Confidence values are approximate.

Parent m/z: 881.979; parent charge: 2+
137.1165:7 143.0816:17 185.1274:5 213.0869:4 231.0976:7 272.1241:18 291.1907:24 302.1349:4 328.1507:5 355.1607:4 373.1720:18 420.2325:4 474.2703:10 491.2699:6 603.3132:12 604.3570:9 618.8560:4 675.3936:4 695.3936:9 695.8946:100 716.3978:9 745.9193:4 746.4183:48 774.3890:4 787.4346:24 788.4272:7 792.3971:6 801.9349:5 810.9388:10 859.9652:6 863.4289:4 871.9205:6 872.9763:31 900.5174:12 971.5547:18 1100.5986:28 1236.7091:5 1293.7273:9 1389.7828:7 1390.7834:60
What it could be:
- AAETPGK(+8)EAIAIEAFAR(+10) (confidence 0.99)
Modifications: a heavy SILAC label on K7 and a heavy SILAC label on R17
Elemental formula: C65[13C]12H125N15[15N]6O25
Backbone bonds with an ion: 13 of 16
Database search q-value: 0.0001
Source protein: T-complex protein 1 subunit beta (CCT2, Q9W392)
Location: 425-441
Taxon: Drosophila melanogaster
Measured neutral mass: 1761.943 Da
Order not fixed by the main ion series: A14-A16
Annotated peaks: b2 (143.0816); y1 (185.1274); internal ET-H2O (213.0869); internal ET (231.0976); b3 (272.1241); internal PGK(+8) (291.1907); internal AET (302.1349); internal ETP (328.1507); b4-H2O (355.1607); b4 (373.1720); internal PGK(+8)E (420.2325); y4 (474.2703); internal PGK(+8)EA (491.2699); y5 (603.3132); internal PGK(+8)EAI (604.3570); y11++ (618.8560); y13++ (695.8946); y6 (716.3978); y14++ (746.4183); b8-H2O (774.3890); y7 (787.4346); b8 (792.3971); y15-H2O++ (801.9349); y15++ (810.9388); b9 (863.4289); parent-H2O++ (872.9763); y8 (900.5174); y9 (971.5547); y10 (1100.5986); y11 (1236.7091); y12 (1293.7273); y13 (1390.7834)

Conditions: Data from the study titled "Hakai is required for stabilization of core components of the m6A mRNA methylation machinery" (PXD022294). In terms of species, the sample is from Drosophila melanogaster. Recorded for this sample: strain: S2R+; material: cells; silac mix: Hakai knockdown (heavy) vs lacZ control knockdown (light), forward. Digest: trypsin. Instrument used: Q Exactive Plus. Fragmentation used: HCD.